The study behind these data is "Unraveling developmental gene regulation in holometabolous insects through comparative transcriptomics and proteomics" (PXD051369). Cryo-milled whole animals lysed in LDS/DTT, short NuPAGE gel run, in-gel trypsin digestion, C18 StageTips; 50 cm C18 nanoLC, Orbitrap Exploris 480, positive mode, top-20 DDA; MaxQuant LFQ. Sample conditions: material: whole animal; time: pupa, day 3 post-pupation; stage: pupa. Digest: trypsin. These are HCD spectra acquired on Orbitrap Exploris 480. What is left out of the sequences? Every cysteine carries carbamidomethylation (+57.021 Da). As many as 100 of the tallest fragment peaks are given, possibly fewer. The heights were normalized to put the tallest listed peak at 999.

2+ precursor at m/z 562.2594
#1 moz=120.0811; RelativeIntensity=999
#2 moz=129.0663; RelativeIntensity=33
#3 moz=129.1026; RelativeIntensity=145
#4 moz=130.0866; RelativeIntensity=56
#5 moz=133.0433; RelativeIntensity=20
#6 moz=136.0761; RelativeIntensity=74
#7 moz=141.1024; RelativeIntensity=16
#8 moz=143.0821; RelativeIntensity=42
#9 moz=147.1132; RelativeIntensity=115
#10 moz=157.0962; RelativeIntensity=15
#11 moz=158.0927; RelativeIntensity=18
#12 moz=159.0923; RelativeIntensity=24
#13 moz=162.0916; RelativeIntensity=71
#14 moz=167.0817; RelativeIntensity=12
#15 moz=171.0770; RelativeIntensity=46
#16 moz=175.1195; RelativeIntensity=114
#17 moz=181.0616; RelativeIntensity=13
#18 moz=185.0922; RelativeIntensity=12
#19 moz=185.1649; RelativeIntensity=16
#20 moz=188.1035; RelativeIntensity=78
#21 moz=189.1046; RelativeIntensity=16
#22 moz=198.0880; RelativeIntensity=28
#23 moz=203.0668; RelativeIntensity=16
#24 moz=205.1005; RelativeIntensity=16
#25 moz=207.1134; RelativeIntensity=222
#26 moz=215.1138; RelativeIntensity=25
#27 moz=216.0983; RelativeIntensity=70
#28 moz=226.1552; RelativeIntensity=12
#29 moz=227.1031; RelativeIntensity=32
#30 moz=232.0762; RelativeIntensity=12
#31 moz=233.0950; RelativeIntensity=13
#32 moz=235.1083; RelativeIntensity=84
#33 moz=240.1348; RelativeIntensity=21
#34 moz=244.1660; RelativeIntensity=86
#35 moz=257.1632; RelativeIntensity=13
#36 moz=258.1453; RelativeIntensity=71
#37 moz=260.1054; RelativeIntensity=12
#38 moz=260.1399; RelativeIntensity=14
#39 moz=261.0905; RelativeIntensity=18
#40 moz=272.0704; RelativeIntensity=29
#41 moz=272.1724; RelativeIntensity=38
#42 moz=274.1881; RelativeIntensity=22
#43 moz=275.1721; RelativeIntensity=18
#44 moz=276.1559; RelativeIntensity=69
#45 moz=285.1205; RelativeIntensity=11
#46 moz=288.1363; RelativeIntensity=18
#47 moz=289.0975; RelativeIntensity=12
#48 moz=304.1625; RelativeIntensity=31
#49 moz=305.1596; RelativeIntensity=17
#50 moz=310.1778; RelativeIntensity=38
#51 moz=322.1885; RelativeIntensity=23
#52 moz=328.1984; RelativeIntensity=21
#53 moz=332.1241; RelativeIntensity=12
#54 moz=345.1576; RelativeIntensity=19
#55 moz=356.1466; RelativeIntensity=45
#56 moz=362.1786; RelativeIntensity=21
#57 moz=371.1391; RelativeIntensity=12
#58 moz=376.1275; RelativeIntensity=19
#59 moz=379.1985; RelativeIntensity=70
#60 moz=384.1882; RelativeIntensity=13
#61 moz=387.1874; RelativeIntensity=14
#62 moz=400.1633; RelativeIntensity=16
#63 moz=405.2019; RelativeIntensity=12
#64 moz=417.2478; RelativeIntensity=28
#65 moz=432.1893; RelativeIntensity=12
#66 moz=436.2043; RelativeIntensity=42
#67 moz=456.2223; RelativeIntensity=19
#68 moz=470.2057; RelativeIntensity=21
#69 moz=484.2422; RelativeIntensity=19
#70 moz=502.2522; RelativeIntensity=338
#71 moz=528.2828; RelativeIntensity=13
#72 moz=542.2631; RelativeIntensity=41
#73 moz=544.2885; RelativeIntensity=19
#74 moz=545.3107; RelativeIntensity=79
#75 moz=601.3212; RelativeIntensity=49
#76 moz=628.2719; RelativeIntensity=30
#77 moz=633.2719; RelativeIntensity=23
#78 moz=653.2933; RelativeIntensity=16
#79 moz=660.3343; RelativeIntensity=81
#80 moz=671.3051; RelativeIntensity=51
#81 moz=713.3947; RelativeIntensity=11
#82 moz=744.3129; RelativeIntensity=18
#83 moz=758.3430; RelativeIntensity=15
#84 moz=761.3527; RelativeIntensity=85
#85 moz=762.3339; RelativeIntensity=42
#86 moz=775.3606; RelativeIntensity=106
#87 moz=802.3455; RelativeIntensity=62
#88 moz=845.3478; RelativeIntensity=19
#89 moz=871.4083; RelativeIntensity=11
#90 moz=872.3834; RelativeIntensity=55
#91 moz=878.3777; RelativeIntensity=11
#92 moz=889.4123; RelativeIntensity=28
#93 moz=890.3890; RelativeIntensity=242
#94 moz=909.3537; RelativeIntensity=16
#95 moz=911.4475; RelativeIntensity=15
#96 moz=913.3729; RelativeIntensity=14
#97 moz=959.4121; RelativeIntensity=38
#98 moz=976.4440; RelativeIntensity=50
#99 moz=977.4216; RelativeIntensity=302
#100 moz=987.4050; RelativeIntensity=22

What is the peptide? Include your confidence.
FSQCVPEEK (0.99)

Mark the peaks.
147.1132: y1, 276.1559: y2, 405.2019: y3, 502.2522: y4, 601.3212: y5, 761.3527: y6, 889.4123: y7, 976.4440: y8, 235.1083: b2, 129.1026: y1-18, 130.0866: y1-17, 258.1453: y2-18, 387.1874: y3-18, 484.2422: y4-18, 871.4083: y7-18, 872.3834: y7-17, 436.2043: y7-18^2+, 959.4121: y8-17, 345.1576: b3-18, 207.1134: a2, 188.1035: internal SQ-28, 198.0880: internal SQ-18, 216.0983: internal SQ, 227.1031: internal PE, 260.1054: internal CV, 289.0975: internal QC, 356.1466: internal PEE, 376.1275: internal SQC, 120.0811: immonium F, 133.0433: immonium C(cam), 189.1046: internal SQ-28 M+1

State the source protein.
Uncharacterized protein (101746276, A0A8R2AKH1), residues 258 to 266.

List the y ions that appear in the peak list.
y1, y2, y3, y4, y5, y6, y7 and y8.